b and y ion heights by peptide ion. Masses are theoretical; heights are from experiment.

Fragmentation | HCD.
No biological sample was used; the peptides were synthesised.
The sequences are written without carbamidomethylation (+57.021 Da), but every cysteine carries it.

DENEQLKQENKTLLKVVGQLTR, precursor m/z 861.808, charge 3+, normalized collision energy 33
<pre>
175.119 <246> y1+
245.077 <295> b2+
276.167 <33> y2+
359.120 <229> b3+
389.251 <33> y3+
450.785 <115> y8++
488.162 <262> b4+
507.327 <49> y9++
517.309 <65> y4+
563.869 <33> y10++
574.331 <590> y5+
614.393 <82> y11++
616.221 <164> b5+
673.399 <934> y6+
678.440 <33> y12++
729.347 <229> b12++
735.462 <82> y13++
772.468 <999> y7+
785.889 <115> b13++
799.983 <82> y14++
864.012 <180> y15++
900.562 <852> y8+
906.479 <98> b15++
928.060 <328> y16++
956.013 <115> b16++
984.602 <164> y17++
1005.547 <49> b17++
1013.647 <524> y9+
1048.631 <49> y18++
1098.087 <49> b19++
1113.152 <33> y19++
1114.501 <49> b9+
1126.731 <213> y10+
1227.778 <147> y11+
</pre>

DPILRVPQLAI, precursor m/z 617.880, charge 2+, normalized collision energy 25
<pre>
132.102 <80> y1+
203.139 <270> y2+
213.087 <50> b2+
316.223 <60> y3+
326.171 <120> b3+
396.242 <10> b7++
439.255 <60> b4+
460.272 <420> b8++
516.814 <949> b9++
541.334 <220> y5+
552.332 <999> b10++
560.366 <20> y10++
595.356 <100> b5+
640.403 <60> y6+
694.425 <260> b6+
796.504 <90> y7+
909.588 <140> y8+
919.536 <260> b8+
1022.672 <40> y9+
1032.620 <230> b9+
1103.657 <90> b10+
</pre>

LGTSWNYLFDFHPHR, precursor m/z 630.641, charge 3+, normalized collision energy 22
<pre>
171.113 <160> b2+
175.119 <30> y1+
272.160 <150> b3+
347.183 <190> y5++
359.193 <30> b4+
404.696 <20> y6++
409.231 <250> y3+
478.230 <80> y7++
534.772 <180> y8++
545.272 <20> b5+
546.290 <30> y4+
616.304 <230> y9++
659.315 <20> b6+
673.325 <659> y10++
693.358 <20> y5+
766.365 <869> y11++
808.385 <60> y6+
809.881 <859> y12++
860.405 <569> y13++
888.916 <999> y14++
955.453 <70> y7+
1197.557 <20> b10+
</pre>

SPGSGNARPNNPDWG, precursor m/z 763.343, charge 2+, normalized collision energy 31
<pre>
185.092 <320> b2+
242.114 <260> b3+
262.119 <549> y2+
329.146 <150> b4+
377.146 <60> y3+
474.198 <579> y4+
500.210 <60> b6+
526.747 <320> b11++
632.787 <999> b13++
719.827 <290> y14++
725.827 <180> b14++
727.348 <480> b8+
799.337 <160> y7+
938.444 <190> b10+
955.438 <190> y8+
1026.475 <180> y9+
1052.487 <699> b11+
1140.518 <110> y10+
1197.540 <260> y11+
1264.567 <599> b13+
1284.572 <130> y12+
1341.593 <330> y13+
</pre>

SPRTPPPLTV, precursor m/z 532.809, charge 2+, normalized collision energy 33
<pre>
118.086 <120> y1+
185.092 <20> b2+
219.134 <779> y2+
270.150 <450> b5++
318.677 <949> b6++
341.193 <50> b3+
367.203 <689> b7++
423.745 <120> b8++
429.271 <20> y4+
442.241 <160> b4+
474.269 <110> b9++
526.324 <50> y5+
539.294 <50> b5+
623.376 <20> y6+
636.346 <80> b6+
733.399 <20> b7+
846.483 <999> b8+
947.531 <70> b9+
</pre>

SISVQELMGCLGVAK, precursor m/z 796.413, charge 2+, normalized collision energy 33
<pre>
147.113 <160> y1+
201.123 <639> b2+
218.150 <340> y2+
288.155 <470> b3+
317.218 <100> y3+
374.240 <360> y4+
387.224 <60> b4+
418.212 <10> y8++
487.324 <190> y5+
515.282 <40> b5+
539.275 <90> y10++
603.305 <40> y11++
644.325 <70> b6+
647.354 <170> y6+
652.839 <10> y12++
704.376 <999> y7+
757.409 <40> b7+
835.416 <879> y8+
948.501 <669> y9+
1077.543 <709> y10+
1205.602 <559> y11+
1304.670 <120> y12+
1374.676 <30> b13+
1391.702 <300> y13+
</pre>

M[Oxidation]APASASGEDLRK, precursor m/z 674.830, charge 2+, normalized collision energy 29
<pre>
147.113 <10> y1+
219.080 <150> b2+
303.214 <10> y2+
316.133 <20> b3+
387.170 <30> b4+
416.298 <110> y3+
474.202 <10> b5+
481.749 <40> y9++
517.267 <30> y10++
531.325 <20> y4+
545.239 <10> b6+
565.794 <999> y11++
601.312 <40> y12++
717.389 <60> y6+
804.421 <130> y7+
875.458 <80> y8+
962.490 <140> y9+
1033.527 <70> y10+
1130.580 <400> y11+
1201.617 <20> y12+
</pre>

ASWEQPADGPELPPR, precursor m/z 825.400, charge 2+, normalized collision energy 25
<pre>
175.119 <30> y1+
272.172 <20> y2+
345.156 <50> b3+
369.224 <589> y3+
474.198 <170> b4+
482.309 <40> y4+
524.775 <60> y10++
588.804 <60> y11++
602.257 <220> b5+
708.404 <40> y6+
746.365 <50> y13++
765.425 <200> y7+
770.347 <30> b7+
880.452 <70> y8+
885.374 <30> b8+
942.395 <20> b9+
951.489 <40> y9+
1048.542 <999> y10+
1176.601 <110> y11+
1281.575 <100> b12+
1305.643 <60> y12+
</pre>

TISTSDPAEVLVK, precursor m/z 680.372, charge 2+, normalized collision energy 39
<pre>
147.113 <315> y1+
215.139 <727> b2+
246.181 <271> y2+
302.171 <130> b3+
359.265 <380> y3+
378.237 <152> y7++
458.334 <358> y4+
587.376 <141> y5+
658.413 <87> y6+
755.466 <999> y7+
870.493 <98> y8+
957.525 <141> y9+
1058.573 <76> y10+
1145.605 <293> y11+
</pre>

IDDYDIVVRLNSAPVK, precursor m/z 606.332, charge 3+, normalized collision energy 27
<pre>
147.113 <70> y1+
229.118 <210> b2+
343.234 <110> y3+
344.145 <120> b3+
414.271 <20> y4+
442.769 <20> y8++
492.303 <40> y9++
507.209 <20> b4+
541.838 <120> y10++
598.380 <170> y11++
622.235 <30> b5+
655.893 <270> y12++
737.425 <230> y13++
794.938 <759> y14++
852.452 <999> y15++
983.600 <10> y9+
1082.668 <10> y10+
</pre>